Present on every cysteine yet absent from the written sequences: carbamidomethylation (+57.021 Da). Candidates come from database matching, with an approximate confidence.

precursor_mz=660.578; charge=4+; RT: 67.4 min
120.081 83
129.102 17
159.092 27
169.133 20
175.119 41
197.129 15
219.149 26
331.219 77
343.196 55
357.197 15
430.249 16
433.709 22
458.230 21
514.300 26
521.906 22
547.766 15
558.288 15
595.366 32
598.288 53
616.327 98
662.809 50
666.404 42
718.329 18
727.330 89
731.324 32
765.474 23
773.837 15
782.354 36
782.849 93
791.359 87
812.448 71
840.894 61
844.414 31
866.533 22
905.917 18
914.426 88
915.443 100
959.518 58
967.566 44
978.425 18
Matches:
  KLGMWPVFVQEETVEYEQDRR [99%]
Molecular formula: C118H179N31O36S; Neutral mass: 2638.283 Da; Stretches of unproven order: K1-M4, V14-E15, Y16-D19
Fragment assignments: 120.081 -> immonium F, 159.092 -> immonium W, 169.133 -> internal PV-CO, 175.119 -> y1, 197.129 -> internal PV, 331.219 -> y2, 357.197 -> b6(2+), 430.249 -> b4, 433.709 -> y6(2+), 547.766 -> y8(2+), 598.288 -> y9(2+), 616.327 -> b5, 662.809 -> y10(2+), 718.329 -> y11-H2O(2+), 727.330 -> y11(2+), 782.354 -> y12-H2O(2+), 782.849 -> y12-NH3(2+), 791.359 -> y12(2+), 812.448 -> b7, 840.894 -> y13(2+), 905.917 -> y14-NH3(2+), 914.426 -> y14(2+), 959.518 -> b8, 978.425 -> y7-NH3

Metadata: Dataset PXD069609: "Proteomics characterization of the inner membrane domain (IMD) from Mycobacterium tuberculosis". The sample is from Mycobacterium tuberculosis TBR27. Membrane domains of Mycobacterium tuberculosis were separated by sucrose density gradient into the inner membrane domain (IMD) and the conventional plasma membrane-cell wall fraction (PM-CW). Proteomes were compared in biological triplicates. A separate IP experiment used PyrD-HA to purify IMD vesicles, with wild-type as negative control. The digest was prepared with trypsin. Mass spectrometer: Q Exactive.